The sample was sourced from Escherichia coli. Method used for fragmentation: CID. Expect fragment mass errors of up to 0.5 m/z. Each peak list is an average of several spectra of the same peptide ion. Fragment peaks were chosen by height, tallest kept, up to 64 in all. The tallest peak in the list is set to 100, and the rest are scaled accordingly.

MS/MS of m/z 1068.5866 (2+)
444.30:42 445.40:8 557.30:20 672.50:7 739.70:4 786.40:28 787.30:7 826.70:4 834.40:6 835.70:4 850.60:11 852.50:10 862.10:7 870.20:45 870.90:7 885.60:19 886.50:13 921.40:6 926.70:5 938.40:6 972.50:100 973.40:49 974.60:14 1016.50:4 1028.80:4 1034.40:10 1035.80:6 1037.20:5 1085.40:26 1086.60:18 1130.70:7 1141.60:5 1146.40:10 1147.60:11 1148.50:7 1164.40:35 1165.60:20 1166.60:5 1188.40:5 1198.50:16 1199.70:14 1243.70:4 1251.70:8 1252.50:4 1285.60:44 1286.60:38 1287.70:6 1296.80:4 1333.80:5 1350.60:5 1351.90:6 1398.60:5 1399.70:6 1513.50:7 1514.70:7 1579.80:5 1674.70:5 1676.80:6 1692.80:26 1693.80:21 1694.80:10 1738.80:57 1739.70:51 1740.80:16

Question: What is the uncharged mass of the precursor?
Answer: 2135.159 Da, found by subtracting 1.00728 from the m/z and multiplying the difference by 2.

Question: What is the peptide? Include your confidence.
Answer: GLNIPQDISLISVNDIPTAR 99%

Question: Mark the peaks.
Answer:
444.30	y4
445.40	y4 isotope
557.30	y5
672.50	y6
786.40	y7
787.30	y7 isotope
834.40	b8-NH3
870.20	y16++
885.60	y8
886.50	y8 isotope
921.40	b9-NH3
926.70	y17++
938.40	b9
972.50	y9
973.40	y9 isotope
1034.40	b10-NH3
1085.40	y10
1086.60	y10 isotope
1146.40	b11-H2O
1147.60	b11-NH3
1148.50	b11-NH3 isotope
1164.40	b11
1165.60	b11 isotope
1198.50	y11
1199.70	y11 isotope
1251.70	b12
1252.50	b12 isotope
1285.60	y12
1286.60	y12 isotope
1333.80	b13-NH3
1350.60	b13
1398.60	y13
1579.80	b15
1674.70	b16-H2O
1692.80	b16
1693.80	b16 isotope
1738.80	y16
1739.70	y16 isotope

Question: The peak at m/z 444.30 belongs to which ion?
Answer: m/z 444.30 is due to y4, that is, the last 4 residues (PTAR), charge 1+.

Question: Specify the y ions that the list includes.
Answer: y4, y5, y6, y7, y8, y9, y10, y11, y12, y13, y16 and y17.